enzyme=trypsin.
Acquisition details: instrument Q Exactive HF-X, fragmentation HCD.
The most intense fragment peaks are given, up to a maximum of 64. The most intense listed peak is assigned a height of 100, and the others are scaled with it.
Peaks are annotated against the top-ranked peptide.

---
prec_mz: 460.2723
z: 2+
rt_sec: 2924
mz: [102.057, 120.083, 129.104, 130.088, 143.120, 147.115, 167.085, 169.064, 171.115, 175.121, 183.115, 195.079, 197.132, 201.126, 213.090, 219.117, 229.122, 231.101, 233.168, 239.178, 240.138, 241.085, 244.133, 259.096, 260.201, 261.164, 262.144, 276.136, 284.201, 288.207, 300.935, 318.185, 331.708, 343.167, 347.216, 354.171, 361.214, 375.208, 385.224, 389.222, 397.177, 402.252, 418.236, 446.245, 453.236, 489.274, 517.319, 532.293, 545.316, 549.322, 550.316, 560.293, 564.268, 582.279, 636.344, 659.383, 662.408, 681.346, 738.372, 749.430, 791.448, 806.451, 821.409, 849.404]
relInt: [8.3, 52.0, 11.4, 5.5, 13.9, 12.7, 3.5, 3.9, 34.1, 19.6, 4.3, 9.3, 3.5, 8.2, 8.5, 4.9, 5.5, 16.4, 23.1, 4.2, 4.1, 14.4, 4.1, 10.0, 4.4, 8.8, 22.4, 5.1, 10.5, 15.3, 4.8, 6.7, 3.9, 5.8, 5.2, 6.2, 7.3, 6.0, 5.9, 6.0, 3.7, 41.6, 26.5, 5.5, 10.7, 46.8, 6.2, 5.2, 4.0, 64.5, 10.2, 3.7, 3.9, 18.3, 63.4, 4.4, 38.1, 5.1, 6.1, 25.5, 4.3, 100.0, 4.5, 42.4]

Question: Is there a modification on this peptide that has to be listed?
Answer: No, nothing to report.

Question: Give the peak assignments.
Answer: 806.45 [y8], 636.34 [y6], 120.08 [imm(F)], 489.27 [y5], 171.12 [b2], 418.24 [y4], 749.43 [y7], 233.17 [int(LF-28)], 262.14 [y2], 143.12 [a2], 147.12 [y1], 129.10 [y1-18], 284.20 [b3], 261.16 [int(LF)], 361.21 [y3], 318.19 [int(GLF)], 389.22 [int(GLFA)], 375.21 [int(FAGV)], 343.17 [int(AGVD)], 130.09 [y1-17], 276.14 [int(FAG)], 219.12 [int(FA)], 244.13 [y2-18]

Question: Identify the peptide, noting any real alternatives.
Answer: IGLFAGVDK
Assignment confidence: 0.99
Other possibilities: none
Likely also present: EELFNLR (2+, m/z 460.75): 175.12 [y1], 259.10 [b2], 288.21 [y2], 402.25 [y3], 549.32 [y4], 662.41 [y5], 791.45 [y6]